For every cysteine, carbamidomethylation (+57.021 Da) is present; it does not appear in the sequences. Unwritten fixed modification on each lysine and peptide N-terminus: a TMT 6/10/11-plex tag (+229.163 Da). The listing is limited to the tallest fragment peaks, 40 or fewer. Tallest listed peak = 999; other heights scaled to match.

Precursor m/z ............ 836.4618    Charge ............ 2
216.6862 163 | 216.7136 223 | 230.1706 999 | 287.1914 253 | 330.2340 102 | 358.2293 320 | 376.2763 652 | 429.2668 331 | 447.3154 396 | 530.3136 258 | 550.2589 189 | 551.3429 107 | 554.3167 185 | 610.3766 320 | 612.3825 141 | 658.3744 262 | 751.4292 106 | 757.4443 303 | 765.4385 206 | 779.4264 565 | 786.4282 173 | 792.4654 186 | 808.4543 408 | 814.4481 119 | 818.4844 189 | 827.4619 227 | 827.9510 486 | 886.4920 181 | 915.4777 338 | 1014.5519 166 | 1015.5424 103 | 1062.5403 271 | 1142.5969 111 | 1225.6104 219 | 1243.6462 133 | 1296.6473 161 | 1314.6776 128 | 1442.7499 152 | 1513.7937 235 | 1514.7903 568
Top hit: GAATQQEFYAK (prob. 99%)
Mods: only the fixed ones | Formula: C70[13C]8H120N16[15N]2O22 | Precursor mass error: +3.4 ppm | Matched intensity: 64% | Bond coverage: 10 of 10 | Protein's organism: Rattus norvegicus
Fragment ions:
230.1706,intact tag
287.1914,b1
330.2340,a2
358.2293,b2
376.2763,y1
429.2668,b3
447.3154,y2
530.3136,b4
610.3766,y3
658.3744,b5
757.4443,y4
786.4282,b6
827.4619,precursor-H2O(2+)
827.9510,precursor-NH3(2+)
886.4920,y5
915.4777,b7
1014.5519,y6
1062.5403,b8
1142.5969,y7
1225.6104,b9
1243.6462,y8
1296.6473,b10
1314.6776,y9

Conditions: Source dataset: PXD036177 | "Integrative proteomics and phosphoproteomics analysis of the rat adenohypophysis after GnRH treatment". The sample analysed here came from Rattus norvegicus. The sample: material: adenohypophysis; multiplexed conditions: negative control and GnRH (gonadorelin) treated. The protease here was trypsin. The mass spectrometer used was Q Exactive HF, with HCD as the fragmentation method.